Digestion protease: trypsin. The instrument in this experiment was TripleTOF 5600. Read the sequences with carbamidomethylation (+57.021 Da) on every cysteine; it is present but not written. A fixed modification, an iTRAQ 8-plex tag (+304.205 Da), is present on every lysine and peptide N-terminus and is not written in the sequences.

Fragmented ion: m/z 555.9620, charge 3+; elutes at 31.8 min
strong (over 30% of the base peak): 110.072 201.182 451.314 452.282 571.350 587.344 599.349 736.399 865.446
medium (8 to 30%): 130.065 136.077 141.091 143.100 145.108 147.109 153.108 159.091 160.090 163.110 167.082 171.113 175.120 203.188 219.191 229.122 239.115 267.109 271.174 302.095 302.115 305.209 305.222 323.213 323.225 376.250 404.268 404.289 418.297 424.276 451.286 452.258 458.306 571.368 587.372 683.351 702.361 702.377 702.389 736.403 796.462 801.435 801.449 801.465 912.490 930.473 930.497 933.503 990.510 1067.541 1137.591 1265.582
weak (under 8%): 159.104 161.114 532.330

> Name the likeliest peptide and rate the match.
FFHEVDEGLLR
ID confidence: near certain, 99%

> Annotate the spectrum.
imm. H (110.07); y1 (175.12); y2-NH3 (271.17); DEG internal (302.10); b1 (452.28); y4 (458.31); a2 (571.35); y5 (587.34); b2 (599.35); y6 (702.38); b3 (736.40); y7 (801.45); b4 (865.45); y8-H2O (912.49); y8 (930.50); y9 (1067.54)

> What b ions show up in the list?
b1, b2, b3 and b4.

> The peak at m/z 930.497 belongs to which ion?
m/z 930.497 is assigned as y8, that is, the last 8 residues (EVDEGLLR), charge 1+.

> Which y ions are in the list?
y1, y4, y5, y6, y7, y8 and y9.